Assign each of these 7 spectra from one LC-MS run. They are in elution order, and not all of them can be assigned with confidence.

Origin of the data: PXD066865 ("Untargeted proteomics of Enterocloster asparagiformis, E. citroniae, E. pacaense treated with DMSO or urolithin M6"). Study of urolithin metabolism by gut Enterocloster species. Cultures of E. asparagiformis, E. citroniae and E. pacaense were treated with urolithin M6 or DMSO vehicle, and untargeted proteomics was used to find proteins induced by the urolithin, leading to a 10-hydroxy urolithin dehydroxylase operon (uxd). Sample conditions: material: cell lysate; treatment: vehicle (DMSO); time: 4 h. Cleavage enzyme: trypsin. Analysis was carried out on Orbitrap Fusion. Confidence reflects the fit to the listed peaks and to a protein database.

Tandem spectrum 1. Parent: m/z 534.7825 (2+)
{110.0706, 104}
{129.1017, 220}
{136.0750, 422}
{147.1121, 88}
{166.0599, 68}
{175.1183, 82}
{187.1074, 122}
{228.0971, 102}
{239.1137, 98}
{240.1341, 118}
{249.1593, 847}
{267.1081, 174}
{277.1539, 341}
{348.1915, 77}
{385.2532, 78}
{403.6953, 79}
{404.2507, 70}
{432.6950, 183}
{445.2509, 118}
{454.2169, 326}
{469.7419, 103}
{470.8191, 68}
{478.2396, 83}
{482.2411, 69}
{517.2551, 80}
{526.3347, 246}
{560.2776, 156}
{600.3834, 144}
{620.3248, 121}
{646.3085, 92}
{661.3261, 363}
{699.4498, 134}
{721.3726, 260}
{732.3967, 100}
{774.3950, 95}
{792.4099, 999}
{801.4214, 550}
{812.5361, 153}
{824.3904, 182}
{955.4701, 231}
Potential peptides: {"IYATTDK(cm)AK": 0.75, "other": 0.25}
Observed mass: 1067.550 Da
Identified fragments: y(1) 147.1121, y(3) 404.2507, y(5) 620.3248, y(6) 721.3726, y(7) 792.4099, y(8) 955.4701, y(8)²⁺ 478.2396, b(2) 277.1539, b(3) 348.1915, y(1)-H2O 129.1017, y(7)-H2O 774.3950, a(2) 249.1593, immonium Y 136.0750

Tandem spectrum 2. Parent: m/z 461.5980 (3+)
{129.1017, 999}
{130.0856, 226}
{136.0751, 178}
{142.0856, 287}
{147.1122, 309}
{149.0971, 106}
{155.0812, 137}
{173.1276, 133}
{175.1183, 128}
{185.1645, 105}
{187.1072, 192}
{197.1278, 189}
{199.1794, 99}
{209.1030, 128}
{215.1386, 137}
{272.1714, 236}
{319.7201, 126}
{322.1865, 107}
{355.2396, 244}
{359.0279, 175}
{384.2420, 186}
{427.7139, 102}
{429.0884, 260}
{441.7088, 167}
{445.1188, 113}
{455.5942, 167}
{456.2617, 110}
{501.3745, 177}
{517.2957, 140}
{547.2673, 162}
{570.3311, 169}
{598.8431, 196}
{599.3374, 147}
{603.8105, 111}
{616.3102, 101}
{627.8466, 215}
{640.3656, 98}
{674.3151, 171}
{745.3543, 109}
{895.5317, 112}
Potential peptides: {"K(cm)GPFADAHLLKK": 0.75, "other": 0.25}
Observed mass: 1381.772 Da
Identified fragments: y(1) 147.1122, y(4) 501.3745, y(5)²⁺ 319.7201, y(6)²⁺ 355.2396, y(8) 895.5317, y(10)²⁺ 570.3311, y(11)²⁺ 598.8431, b(6) 674.3151, b(7) 745.3543, b(8)²⁺ 441.7088, y(1)-H2O 129.1017, y(1)-NH3 130.0856, precursor-H2O³⁺ 455.5942, internal AHL 322.1865

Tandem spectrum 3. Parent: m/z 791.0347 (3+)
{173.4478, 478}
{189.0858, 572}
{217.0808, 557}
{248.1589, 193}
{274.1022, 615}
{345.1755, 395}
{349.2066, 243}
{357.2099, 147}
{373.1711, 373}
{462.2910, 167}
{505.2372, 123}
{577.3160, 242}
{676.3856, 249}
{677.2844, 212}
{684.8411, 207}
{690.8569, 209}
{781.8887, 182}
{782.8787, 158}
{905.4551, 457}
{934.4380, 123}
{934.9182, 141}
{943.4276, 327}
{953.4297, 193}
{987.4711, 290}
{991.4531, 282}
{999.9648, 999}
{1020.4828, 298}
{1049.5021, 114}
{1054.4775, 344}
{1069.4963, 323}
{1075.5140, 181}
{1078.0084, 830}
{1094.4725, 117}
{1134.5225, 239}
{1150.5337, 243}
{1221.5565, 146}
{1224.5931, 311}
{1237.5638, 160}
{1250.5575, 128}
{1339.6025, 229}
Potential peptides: {"SEGVITRDEYSNDNN(deam)VDLTTK": 0.65, "SEGVITRDEYSNDN(deam)NVDLTTK": 0.35}
Same sequence; the site is what is uncertain.
Observed mass: 2370.082 Da
Identified fragments (best match): y(2) 248.1589, y(3) 349.2066, y(4) 462.2910, y(5) 577.3160, y(6) 676.3856, y(8) 905.4551, y(9) 1020.4828, y(10) 1134.5225, y(11) 1221.5565, y(16)²⁺ 943.4276, y(17)²⁺ 999.9648, y(18)²⁺ 1049.5021, y(19)²⁺ 1078.0084, b(2) 217.0808, b(3) 274.1022, b(4) 373.1711, b(9) 987.4711, b(10) 1150.5337, b(11) 1237.5638, y(17)-NH3²⁺ 991.4531, y(19)-NH3²⁺ 1069.4963, a(2) 189.0858, a(4) 345.1755

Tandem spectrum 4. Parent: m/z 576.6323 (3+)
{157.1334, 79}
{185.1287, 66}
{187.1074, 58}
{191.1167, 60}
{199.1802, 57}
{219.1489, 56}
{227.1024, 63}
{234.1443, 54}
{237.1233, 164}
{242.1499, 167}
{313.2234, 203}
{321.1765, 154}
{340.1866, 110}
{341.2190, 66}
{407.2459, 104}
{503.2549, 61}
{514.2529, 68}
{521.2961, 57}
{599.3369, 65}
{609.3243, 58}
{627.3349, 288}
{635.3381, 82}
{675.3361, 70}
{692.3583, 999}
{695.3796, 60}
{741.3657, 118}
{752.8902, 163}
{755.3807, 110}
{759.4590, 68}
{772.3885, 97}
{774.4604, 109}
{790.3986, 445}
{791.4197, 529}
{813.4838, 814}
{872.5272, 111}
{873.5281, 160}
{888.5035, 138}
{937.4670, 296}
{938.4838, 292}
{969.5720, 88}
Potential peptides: {"K(cm)TPEIYFVGNSISSK": 0.75, "other": 0.25}
Observed mass: 1726.875 Da
Identified fragments: y(2) 234.1443, y(3) 321.1765, y(5) 521.2961, y(6) 635.3381, y(7) 692.3583, y(8) 791.4197, y(9) 938.4838, b(4) 514.2529, b(5) 627.3349, b(6) 790.3986, b(7) 937.4670, y(7)-NH3 675.3361, b(5)-H2O 609.3243, b(6)-H2O 772.3885, a(5) 599.3369, internal PE 227.1024, internal PEI 340.1866

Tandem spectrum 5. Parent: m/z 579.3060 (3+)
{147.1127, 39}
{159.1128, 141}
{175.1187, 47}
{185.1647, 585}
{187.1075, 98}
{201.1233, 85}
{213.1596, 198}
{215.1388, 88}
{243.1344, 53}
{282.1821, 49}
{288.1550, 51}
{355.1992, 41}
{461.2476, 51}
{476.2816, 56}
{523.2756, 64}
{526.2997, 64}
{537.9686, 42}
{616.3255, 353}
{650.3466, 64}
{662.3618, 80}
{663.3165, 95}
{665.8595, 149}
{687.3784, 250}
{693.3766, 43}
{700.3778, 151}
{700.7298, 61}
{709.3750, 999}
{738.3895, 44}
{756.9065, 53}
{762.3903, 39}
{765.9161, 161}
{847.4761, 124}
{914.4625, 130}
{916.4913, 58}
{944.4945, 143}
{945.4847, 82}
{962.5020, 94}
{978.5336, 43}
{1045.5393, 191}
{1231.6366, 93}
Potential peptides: no confident match
Observed mass: 1734.896 Da

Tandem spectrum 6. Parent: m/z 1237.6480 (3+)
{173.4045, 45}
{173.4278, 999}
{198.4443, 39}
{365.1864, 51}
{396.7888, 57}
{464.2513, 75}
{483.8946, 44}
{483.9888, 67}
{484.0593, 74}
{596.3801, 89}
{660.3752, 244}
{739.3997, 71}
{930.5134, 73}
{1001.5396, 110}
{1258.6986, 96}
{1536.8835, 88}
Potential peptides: {"IAEPLSQIDKITIIGGGGNDSESGVGSIAGNVPVVM(ox)AK with an M+1 precursor": 0.60, "other": 0.40}
Observed mass: 3709.922 Da (M+1 peak)
Identified fragments: y(3) 365.1864, y(4) 464.2513, y(6) 660.3752, y(9) 930.5134, y(10) 1001.5396, y(13) 1258.6986, b(7) 739.3997, y(6)-CH4SO 596.3801

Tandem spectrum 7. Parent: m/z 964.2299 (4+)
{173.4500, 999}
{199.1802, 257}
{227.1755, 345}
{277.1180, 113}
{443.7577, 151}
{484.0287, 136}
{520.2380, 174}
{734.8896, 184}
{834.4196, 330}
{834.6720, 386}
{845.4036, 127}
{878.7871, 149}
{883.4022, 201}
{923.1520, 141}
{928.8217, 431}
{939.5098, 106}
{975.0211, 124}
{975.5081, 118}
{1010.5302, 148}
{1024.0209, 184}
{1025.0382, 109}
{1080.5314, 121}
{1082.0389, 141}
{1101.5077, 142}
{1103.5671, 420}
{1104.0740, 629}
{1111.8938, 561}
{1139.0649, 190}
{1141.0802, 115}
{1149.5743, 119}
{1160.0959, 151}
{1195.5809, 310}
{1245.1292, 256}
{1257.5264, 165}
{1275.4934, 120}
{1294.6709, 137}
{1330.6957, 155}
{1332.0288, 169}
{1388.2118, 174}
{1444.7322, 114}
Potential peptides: {"VGSFEPGYELDAVVLDDAELQHPQELDLAERLER with an M+1 precursor": 0.60, "other": 0.40}
Observed mass: 3852.890 Da (M+1 peak)
Identified fragments: y(7)²⁺ 443.7577, y(12)²⁺ 734.8896, y(17)²⁺ 1024.0209, y(19)²⁺ 1139.0649, y(20)²⁺ 1195.5809, y(21)²⁺ 1245.1292, y(22)²⁺ 1294.6709, y(29)³⁺ 1111.8938, b(5) 520.2380